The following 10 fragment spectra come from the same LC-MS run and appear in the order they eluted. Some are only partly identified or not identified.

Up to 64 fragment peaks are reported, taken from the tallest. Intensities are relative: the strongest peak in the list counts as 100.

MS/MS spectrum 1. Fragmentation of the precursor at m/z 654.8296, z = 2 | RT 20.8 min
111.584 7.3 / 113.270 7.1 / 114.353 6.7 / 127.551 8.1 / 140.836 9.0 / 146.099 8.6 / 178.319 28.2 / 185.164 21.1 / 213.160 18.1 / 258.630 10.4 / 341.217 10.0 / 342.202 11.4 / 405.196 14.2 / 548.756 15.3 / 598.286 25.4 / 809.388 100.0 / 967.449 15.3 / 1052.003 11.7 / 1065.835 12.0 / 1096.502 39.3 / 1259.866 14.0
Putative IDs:
#1 IVESAPHGDVER (prob. 90%)
Intensity explained: 66% | Bonds covered: 4 of 11 | Observed mass: 1307.645 Da
Interpreted peaks: a2 (185.16), b2 (213.16), b3 (342.20), y7 2+ (405.20), y10 2+ (548.76), y11 2+ (598.29), y7 (809.39), y9 (967.45), y10 (1096.50)

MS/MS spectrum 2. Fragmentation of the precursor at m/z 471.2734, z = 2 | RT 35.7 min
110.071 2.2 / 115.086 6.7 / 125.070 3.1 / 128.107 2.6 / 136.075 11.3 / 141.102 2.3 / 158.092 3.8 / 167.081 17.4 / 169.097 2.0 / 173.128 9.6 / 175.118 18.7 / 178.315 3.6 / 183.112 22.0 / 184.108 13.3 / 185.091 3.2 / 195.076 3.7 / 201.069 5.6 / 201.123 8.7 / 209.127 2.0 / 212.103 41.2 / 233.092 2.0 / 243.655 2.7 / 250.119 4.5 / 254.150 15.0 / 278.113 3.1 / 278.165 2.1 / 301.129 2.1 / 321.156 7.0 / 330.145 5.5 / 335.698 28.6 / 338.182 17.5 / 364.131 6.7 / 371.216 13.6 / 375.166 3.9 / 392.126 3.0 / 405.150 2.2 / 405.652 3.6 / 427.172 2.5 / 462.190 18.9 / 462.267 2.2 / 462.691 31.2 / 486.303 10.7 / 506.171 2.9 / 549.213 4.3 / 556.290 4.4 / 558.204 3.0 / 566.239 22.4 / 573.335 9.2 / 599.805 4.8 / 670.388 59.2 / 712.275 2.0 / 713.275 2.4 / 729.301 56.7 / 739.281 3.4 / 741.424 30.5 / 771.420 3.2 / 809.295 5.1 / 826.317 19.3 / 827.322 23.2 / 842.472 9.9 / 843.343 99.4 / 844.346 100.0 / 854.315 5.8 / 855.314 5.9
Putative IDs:
#1 VTAPSPLTR (prob. 95%)
Intensity explained: 29% | Bonds covered: 6 of 8 | Observed mass: 940.532 Da
Interpreted peaks: y1-NH3 (158.09), a2 (173.13), y1 (175.12), b2-H2O (183.11), b2 (201.12), y4 2+ (243.66), b3-H2O (254.15), y5-H2O 2+ (278.17), y6 2+ (335.70), y7 2+ (371.22), prec-H2O 2+ (462.27), y4 (486.30), y5 (573.34), y6 (670.39), y7 (741.42), y8 (842.47)

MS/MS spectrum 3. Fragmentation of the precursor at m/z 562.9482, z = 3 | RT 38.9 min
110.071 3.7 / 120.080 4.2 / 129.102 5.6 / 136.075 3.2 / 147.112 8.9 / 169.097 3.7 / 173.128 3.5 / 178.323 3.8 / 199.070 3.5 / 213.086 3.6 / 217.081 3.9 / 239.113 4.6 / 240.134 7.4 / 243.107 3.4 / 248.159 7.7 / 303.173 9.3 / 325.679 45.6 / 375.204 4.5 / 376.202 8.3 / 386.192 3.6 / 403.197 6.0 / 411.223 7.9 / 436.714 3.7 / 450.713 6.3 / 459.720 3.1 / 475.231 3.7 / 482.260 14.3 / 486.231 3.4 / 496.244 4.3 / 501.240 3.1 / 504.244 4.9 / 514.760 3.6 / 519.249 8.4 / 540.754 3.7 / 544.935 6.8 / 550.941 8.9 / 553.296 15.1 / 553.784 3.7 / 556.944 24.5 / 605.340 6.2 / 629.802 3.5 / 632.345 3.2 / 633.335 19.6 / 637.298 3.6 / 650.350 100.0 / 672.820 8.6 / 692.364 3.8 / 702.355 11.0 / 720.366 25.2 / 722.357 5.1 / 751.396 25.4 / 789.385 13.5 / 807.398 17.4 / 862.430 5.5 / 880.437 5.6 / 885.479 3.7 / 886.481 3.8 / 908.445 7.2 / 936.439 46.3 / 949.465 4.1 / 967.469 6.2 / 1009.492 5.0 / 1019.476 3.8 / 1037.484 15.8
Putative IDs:
#1 FRESLSSETPAAYTK (prob. 99%)
Intensity explained: 82% | Bonds covered: 10 of 14 | Observed mass: 1685.823 Da
Interpreted peaks: F immonium (120.08), y1-H2O (129.10), Y immonium (136.08), y1 (147.11), PA internal (169.10), ES-H2O internal (199.07), ES internal (217.08), PAA internal (240.13), y2 (248.16), y6 2+ (325.68), y7 2+ (376.20), PAAY internal (403.20), y3 (411.22), b8-H2O 2+ (459.72), y9-H2O 2+ (475.23), y4 (482.26), PAAYT internal (504.24), b9 2+ (519.25), y5 (553.30), prec-H2O 3+ (556.94), a5 (605.34), b12-H2O 2+ (629.80), y6-H2O (632.35), b5 (633.34), y6 (650.35), b6-H2O (702.36), b6 (720.37), y7 (751.40), b7-H2O (789.39), b7 (807.40), y8-H2O (862.43), y8 (880.44), a8 (908.45), b8 (936.44), y9-H2O (949.47), y9 (967.47), a9 (1009.49), b9-H2O (1019.48), b9 (1037.48)

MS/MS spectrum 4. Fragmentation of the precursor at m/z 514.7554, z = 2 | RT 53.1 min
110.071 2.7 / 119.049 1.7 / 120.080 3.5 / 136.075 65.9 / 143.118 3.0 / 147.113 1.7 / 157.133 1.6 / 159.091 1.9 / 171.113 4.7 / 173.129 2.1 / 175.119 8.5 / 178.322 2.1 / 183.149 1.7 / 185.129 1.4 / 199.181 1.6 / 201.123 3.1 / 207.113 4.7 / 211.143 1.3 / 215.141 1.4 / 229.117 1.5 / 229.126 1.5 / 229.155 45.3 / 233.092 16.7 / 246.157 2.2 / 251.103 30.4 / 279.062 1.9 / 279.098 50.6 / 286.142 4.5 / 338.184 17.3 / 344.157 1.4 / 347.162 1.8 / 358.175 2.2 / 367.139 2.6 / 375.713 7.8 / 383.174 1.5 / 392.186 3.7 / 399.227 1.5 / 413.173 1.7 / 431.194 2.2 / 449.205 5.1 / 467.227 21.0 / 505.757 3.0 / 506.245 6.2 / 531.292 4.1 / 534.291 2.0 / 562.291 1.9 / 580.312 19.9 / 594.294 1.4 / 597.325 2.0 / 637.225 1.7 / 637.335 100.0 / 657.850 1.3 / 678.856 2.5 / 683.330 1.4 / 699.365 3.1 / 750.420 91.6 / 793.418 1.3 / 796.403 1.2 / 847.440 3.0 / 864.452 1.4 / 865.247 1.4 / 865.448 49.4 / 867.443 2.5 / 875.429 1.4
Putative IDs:
#1 YDLAYEVR (prob. 30%)
#2 other (prob. 70%)
Observed mass: 1027.496 Da
Interpreted peaks: Y immonium (136.08), LA-CO internal (157.13), y1 (175.12), LA internal (185.13), a2 (251.10), b2 (279.10), y6 2+ (375.71), b3 (392.19), prec-H2O 2+ (505.76), prec-NH3 2+ (506.25), y5 (637.34), y6 (750.42), y7-H2O (847.44), y7 (865.45)

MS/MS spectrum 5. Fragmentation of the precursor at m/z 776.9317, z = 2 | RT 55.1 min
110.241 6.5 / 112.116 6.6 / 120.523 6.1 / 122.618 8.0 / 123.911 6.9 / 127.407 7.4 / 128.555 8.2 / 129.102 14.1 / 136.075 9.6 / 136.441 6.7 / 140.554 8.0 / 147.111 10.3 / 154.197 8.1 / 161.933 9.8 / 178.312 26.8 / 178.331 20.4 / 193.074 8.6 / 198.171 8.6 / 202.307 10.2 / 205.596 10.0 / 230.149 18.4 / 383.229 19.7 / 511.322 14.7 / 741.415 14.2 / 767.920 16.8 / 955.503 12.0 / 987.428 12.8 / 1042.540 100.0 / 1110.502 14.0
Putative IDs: none found
Observed mass: 1551.849 Da

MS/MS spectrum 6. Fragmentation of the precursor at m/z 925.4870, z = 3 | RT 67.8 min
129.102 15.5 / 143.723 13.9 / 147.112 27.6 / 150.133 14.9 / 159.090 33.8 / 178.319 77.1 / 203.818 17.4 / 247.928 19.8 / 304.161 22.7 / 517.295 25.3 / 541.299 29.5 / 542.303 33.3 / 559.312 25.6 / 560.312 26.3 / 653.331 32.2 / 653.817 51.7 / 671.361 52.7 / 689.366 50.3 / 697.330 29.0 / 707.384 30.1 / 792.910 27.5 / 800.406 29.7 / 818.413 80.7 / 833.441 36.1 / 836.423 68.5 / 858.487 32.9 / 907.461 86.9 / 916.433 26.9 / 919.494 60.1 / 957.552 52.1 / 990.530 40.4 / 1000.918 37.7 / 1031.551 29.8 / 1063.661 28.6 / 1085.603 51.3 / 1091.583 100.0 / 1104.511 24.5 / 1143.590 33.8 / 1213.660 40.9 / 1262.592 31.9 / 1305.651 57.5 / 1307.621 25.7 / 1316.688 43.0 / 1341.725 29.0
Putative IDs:
#1 YSQRPLIVQGAGAGADVTAM[Oxidation]GVVADAIK (prob. 90%)
Intensity explained: 44% | Bonds covered: 12 of 27 | Observed mass: 2773.439 Da
Interpreted peaks: y1-H2O (129.10), y1 (147.11), y5 (517.30), y13 2+ (653.33), b13 2+ (671.36), b16 2+ (792.91), b17-H2O 2+ (833.44), y19-H2O 2+ (836.42), b7 (858.49), y9 (919.49), b8 (957.55), y10 (990.53), b9 (1085.60), y11 (1091.58), b11 (1213.66), y13 (1305.65), b13 (1341.73)

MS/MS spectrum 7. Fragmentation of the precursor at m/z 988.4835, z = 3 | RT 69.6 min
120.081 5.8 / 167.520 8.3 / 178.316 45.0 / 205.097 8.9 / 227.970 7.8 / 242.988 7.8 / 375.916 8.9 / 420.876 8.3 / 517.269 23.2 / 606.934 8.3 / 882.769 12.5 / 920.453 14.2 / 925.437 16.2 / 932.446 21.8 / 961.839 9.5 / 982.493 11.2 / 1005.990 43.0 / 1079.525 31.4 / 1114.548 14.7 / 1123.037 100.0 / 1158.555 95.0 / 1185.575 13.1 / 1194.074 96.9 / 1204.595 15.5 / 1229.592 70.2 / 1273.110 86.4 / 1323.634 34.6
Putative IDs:
#1 FGLTSAAASFFGSSRPHQPSNLADTGPSR (prob. 90%)
Intensity explained: 79% | Bonds covered: 12 of 28 | Observed mass: 2962.429 Da
Interpreted peaks: F immonium (120.08), b2 (205.10), y5 (517.27), y27 3+ (920.45), y18 2+ (932.45), y19 2+ (1005.99), y20 2+ (1079.53), y11 (1114.55), y21 2+ (1123.04), y22 2+ (1158.56), y23 2+ (1194.07), y24 2+ (1229.59), y25 2+ (1273.11), y26 2+ (1323.63)

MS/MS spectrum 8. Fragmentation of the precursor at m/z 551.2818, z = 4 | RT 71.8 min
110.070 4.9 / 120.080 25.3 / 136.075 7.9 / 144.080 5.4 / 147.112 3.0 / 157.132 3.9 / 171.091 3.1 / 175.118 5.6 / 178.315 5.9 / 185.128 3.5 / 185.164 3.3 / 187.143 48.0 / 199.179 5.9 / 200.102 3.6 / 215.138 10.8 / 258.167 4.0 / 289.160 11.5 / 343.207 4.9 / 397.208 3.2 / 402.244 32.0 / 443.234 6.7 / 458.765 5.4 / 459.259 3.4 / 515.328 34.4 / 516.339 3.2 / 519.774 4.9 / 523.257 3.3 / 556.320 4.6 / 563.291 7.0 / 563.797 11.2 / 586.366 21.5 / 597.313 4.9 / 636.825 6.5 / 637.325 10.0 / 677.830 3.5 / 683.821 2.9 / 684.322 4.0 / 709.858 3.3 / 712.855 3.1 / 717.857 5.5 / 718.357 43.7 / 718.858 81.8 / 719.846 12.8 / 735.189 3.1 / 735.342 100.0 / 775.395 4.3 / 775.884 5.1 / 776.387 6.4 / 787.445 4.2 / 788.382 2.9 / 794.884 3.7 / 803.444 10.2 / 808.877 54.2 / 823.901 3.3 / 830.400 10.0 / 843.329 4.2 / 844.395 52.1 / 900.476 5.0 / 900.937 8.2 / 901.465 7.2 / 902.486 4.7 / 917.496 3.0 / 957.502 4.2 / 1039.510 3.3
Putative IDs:
#1 RATNLADRLDC[Nethylmaleimide]DFALINR (prob. 99%)
Intensity explained: 50% | Bonds covered: 11 of 17 | Observed mass: 2201.098 Da
Interpreted peaks: F immonium (120.08), LA-CO internal (157.13), y1 (175.12), LA internal (185.13), y4 2+ (258.17), y2 (289.16), y3 (402.24), b4 (443.23), y4 (515.33), b5 (556.32), b10 2+ (563.80), y5 (586.37), b11 2+ (677.83), b12 2+ (735.34), y12 2+ (788.38), b13 2+ (808.88), y13 2+ (823.90), b14 2+ (844.40), b15 2+ (900.94)

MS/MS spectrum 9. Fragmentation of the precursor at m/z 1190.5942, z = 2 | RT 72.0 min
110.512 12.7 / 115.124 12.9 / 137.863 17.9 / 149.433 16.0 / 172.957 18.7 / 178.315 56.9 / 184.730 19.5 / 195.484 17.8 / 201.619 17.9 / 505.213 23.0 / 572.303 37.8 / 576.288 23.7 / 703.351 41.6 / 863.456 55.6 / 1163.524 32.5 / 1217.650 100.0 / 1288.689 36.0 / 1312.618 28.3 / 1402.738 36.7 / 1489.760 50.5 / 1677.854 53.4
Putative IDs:
#1 MPFEVVSTSNAPSAVGPYSQAIK (prob. 90%)
Intensity explained: 61% | Bonds covered: 7 of 22 | Observed mass: 2379.174 Da
Interpreted peaks: b4 (505.21), b6 (703.35), y8 (863.46), b11 (1163.52), y12 (1217.65), y13 (1288.69), y14 (1402.74), y15 (1489.76), y17 (1677.85)

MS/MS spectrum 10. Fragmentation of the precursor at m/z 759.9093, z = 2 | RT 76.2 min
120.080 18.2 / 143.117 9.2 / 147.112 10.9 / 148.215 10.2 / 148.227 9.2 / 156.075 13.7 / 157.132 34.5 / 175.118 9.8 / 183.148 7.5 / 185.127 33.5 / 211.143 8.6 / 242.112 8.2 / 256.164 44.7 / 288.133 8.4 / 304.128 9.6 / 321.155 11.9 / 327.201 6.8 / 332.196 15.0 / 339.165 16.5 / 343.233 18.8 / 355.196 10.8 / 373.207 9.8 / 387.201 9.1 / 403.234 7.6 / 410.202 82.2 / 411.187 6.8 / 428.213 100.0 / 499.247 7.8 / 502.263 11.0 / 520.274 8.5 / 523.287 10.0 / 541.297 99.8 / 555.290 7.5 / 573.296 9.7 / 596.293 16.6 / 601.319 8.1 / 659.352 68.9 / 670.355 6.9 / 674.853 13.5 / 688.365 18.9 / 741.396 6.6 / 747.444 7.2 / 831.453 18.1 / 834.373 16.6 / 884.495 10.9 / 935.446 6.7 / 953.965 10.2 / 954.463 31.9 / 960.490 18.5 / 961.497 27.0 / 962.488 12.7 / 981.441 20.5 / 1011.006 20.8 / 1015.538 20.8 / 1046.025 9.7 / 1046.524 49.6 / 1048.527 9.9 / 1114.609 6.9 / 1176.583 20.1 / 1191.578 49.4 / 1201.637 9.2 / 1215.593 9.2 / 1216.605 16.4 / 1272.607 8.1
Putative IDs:
#1 GIFSVMHYLQPVK (prob. 90%)
Intensity explained: 15% | Bonds covered: 10 of 12 | Observed mass: 1517.804 Da
Interpreted peaks: F immonium (120.08), a2 (143.12), y1 (147.11), y3 (343.23), b4-H2O (387.20), y10 2+ (601.32), y11 2+ (674.85), y6 (747.44), y7 (884.50), b8 (935.45), y8 (1015.54), b9 (1048.53), y9 (1114.61), b10 (1176.58), y10 (1201.64)
Further peaks fit a co-eluting peptide: ALAAPLFGGEEWTR (2+, m/z 759.39): y1 (175.12), b2 (185.13), b3 (256.16), b4 (327.20), y7 (834.37), y8 (981.44), y10 (1191.58)

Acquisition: Species listed for the study: Yarrowia lipolytica and Rhodotorula toruloides. The sample: strain: IFO0880; material: cells; method: label-free data-dependent acquisition, Orbitrap Fusion Lumos. Protein digestion was performed with trypsin. Fragmentation mode: HCD.